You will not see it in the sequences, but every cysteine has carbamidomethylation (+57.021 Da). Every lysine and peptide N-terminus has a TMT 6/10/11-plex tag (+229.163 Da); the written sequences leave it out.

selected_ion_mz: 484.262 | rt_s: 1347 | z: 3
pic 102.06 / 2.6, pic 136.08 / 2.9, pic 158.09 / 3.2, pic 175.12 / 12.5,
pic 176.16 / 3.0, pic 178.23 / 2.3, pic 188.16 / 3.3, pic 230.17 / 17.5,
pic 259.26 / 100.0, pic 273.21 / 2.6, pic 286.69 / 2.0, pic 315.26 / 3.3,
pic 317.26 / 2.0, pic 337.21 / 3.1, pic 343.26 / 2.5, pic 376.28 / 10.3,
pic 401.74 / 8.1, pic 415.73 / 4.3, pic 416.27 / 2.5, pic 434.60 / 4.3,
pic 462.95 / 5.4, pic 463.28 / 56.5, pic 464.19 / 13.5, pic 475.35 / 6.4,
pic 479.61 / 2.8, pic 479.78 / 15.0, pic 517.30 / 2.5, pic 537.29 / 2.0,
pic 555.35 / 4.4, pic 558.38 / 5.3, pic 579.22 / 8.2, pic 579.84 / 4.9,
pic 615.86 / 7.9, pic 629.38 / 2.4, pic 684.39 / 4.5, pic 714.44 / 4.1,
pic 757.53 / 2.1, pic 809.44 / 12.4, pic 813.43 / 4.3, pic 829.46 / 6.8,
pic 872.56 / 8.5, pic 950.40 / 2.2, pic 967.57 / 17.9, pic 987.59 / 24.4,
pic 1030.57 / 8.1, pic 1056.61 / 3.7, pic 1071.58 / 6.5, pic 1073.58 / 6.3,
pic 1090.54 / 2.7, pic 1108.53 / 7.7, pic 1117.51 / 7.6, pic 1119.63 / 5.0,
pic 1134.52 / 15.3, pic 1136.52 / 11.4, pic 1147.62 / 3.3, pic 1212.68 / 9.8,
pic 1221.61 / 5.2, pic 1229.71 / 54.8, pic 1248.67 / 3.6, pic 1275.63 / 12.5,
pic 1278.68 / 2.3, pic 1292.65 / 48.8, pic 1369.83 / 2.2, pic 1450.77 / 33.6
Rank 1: LGKDDCER - 90%
Matched intensity: 22%
Bond coverage: 6 of 7
Source protein: Adenylate kinase (adk, P16304)
Protein positions: 72-79
Organism: Bacillus subtilis
Order not fixed by the main ion series: G2-K3
Fragment matches:
102.06,E immonium
158.09,y1-NH3
175.12,y1
230.17,whole tag
315.26,a1
343.26,b1
464.19,y3
579.22,y4
757.53,b3
872.56,b4
987.59,b5
1108.53,y7
1119.63,a6
1147.62,b6
1450.77,prec

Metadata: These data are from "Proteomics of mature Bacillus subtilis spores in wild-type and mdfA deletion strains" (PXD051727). The sample originates from Bacillus subtilis PY79. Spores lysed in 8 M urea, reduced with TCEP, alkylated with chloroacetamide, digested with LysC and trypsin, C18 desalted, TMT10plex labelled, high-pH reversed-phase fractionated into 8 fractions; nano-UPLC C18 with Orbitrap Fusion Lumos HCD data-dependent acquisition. Experimental condition: strain: PY79; material: mature spores; extract: high pH reversed-phase peptide fraction; fraction: 3. Digest: trypsin.